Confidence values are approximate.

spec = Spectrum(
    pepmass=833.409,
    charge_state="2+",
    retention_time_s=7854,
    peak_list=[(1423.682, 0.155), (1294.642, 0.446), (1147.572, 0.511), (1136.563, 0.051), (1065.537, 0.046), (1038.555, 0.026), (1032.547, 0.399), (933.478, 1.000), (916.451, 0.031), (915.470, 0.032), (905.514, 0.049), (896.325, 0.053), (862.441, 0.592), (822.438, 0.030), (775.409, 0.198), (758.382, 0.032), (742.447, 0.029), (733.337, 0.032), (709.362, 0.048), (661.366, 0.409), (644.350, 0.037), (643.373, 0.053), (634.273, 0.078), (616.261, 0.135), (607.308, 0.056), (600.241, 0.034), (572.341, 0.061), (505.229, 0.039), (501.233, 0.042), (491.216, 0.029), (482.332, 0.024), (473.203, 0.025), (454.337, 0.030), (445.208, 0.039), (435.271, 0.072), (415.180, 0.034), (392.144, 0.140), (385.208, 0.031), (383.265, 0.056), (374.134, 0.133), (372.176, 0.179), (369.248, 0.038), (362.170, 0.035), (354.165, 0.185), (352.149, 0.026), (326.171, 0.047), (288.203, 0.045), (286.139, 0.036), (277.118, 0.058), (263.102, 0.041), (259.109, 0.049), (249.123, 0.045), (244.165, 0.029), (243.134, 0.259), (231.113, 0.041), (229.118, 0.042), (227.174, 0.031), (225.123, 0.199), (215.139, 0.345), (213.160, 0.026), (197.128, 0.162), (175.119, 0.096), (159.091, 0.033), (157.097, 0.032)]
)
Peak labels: y1 175.119, a2 215.139, b2-18 225.123, b2 243.134, internal EF-28 249.123, internal EF-18 259.109, internal FD 263.102, internal EF 277.118, internal DVA 286.139, y2 288.203, b3-18 354.165, internal FDV 362.170, b3 372.176, internal EFD-18 374.134, internal EFD 392.144, y3 435.271, internal EFDV 491.216, b4-18 501.233, internal LEFD 505.229, b5-18 616.261, b5 634.273, y5 661.366, b6 733.337, y6-17 758.382, y6 775.409, y7 862.441, y8-18 915.470, y8-17 916.451, y8 933.478, y9 1032.547, y10 1147.572, y11 1294.642, y12 1423.682
Peptide call: ELEFDVASNPEFLR
Match probability: 99%
Alternative assignments: none
Chemical formula: C75H112N18O25
Calculated mass: 1664.8046 Da
Matched intensity: 82%
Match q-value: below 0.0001
Protein: UDP-glucose 6-dehydrogenase (nsd, O66443)
Residues: 142-155
Neutral mass: 1664.803 Da
Order taken from the database: E1-L2, P10-E11

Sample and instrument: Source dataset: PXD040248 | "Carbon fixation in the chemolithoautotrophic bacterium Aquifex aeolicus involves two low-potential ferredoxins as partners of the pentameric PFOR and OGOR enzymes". The sample under study is from Aquifex aeolicus. Cells lysed, total soluble and membrane proteins solubilised in 5% SDS, trypsin digested on S-Trap micro columns; nano-LC C18 (EASY-spray) on Q Exactive Plus, top-10 data-dependent acquisition, Proteome Discoverer/Sequest search. Sample conditions: strain: VF5; material: cells; medium: SME mineral medium with thiosulfate under H2/CO2; time: late exponential phase; extract: total protein extract (5% SDS), S-Trap digestion. Peptides were produced with trypsin as the protease. Tandem mass spectra were obtained by HCD.